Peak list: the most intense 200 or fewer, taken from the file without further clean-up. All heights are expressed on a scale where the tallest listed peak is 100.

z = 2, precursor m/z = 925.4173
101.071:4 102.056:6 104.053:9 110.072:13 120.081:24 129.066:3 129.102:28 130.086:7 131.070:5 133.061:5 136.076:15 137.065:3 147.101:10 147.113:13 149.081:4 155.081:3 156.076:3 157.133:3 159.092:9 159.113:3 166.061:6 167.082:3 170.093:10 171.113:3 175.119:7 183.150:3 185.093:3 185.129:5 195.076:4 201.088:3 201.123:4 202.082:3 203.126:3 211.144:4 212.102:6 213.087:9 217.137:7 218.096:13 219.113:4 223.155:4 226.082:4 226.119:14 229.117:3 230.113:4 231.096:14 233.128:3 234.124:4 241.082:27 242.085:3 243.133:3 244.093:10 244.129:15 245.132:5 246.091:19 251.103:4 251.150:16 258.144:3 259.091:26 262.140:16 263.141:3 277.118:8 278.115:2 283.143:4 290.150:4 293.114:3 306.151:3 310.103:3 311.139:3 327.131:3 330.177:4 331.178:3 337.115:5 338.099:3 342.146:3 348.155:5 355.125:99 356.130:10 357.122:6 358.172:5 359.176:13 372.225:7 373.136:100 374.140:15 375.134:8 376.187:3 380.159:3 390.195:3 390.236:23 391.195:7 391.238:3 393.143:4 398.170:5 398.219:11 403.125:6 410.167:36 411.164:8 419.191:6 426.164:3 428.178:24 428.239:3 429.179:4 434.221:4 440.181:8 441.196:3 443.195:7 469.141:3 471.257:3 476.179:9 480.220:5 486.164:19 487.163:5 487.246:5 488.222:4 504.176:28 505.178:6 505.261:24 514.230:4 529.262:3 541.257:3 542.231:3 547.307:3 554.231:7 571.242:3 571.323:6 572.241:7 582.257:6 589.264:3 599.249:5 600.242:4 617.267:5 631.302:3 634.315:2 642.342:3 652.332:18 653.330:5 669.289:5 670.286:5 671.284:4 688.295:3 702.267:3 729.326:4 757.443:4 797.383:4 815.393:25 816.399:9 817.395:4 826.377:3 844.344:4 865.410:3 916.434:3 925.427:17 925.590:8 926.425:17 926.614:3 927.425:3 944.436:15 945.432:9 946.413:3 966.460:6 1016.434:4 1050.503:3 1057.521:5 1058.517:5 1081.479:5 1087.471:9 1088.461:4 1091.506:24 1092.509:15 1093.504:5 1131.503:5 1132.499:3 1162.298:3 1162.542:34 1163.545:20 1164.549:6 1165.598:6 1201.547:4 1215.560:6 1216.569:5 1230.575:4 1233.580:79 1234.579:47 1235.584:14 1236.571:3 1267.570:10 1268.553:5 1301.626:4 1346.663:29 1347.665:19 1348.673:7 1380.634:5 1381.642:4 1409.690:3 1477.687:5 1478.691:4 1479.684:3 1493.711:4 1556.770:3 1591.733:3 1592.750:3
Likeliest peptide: EENMIAAFEYFDKDK
Confidence: 99%
Other candidates: none
Modifications: none | Precursor mass error: -2.1 ppm | Intensity explained: 64% | Cleavages seen: 13 of 14 | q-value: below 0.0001 | Protein's organism: Chlamydomonas reinhardtii | Measured neutral mass: 1848.820 Da
Labelled peaks: b3 (373.136); b3-H2O (355.125); y10 (1233.580); y10 isotope (1234.579); y9 (1162.542); y11 (1346.663); y1-H2O (129.102); b4 (504.176); b2-H2O (241.082); b2 (259.091); y6 (815.393); imm F (120.081); y4 (505.261); y8 (1091.506); y3 (390.236); y9 isotope (1163.545); b4-H2O (486.164); y11 isotope (1347.665); int(NM) (246.091); y5 (652.332); y2 (262.140); y8 isotope (1092.509); y7 (944.436); y2-H2O (244.129); imm Y (136.076); b3 isotope (374.140); a2 (231.096); y10 2nd isotope (1235.584); int(NMI) (359.176); int(NM-CO) (218.096); y1 (147.113); int(EN) (244.093); b3-H2O isotope (356.130); imm M (104.053); y7 isotope (945.432); y6 isotope (816.399); a4 (476.179); int(ENM) (375.134); int(FEY) (440.181); int(FE) (277.118); y11 2nd isotope (1348.673); int(MI-CO) (217.137); int(FDK) (391.195); y3-H2O (372.225); y1-NH3 (130.086); int(AAFE) (419.191); y10-H2O (1215.560); y9 2nd isotope (1164.549); b4 isotope (505.178); int(ENM-H2O) (357.122); a1 (102.056); int(AFE) (348.155); int(MI) (245.132); b5-H2O (599.249); b4-H2O isotope (487.163); y5 isotope (653.330); int(IA) (185.129); y8 2nd isotope (1093.504); y10-H2O isotope (1216.569); y4-H2O (487.246); y6-H2O (797.383); int(YF-CO) (283.143); int(AAF) (290.150); int(EN-H2O) (226.082); y6 2nd isotope (817.395); int(AF) (219.113); y3 isotope (391.238); y13 isotope (1592.750); int(YF) (311.139); b6 (688.295); int(YFD) (426.164); int(IA-CO) (157.133); y13 (1591.733); int(EY) (293.114); y2 isotope (263.141); b2-H2O isotope (242.085); y5-H2O (634.315)

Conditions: Sampled organism(s): Chlamydomonas reinhardtii. Conditions of this sample: strain: 21gr (CC-1690, mt+); genotype: wild type; material: cilia. Protease used: trypsin. Spectra were acquired by HCD fragmentation; the instrument was Q Exactive HF.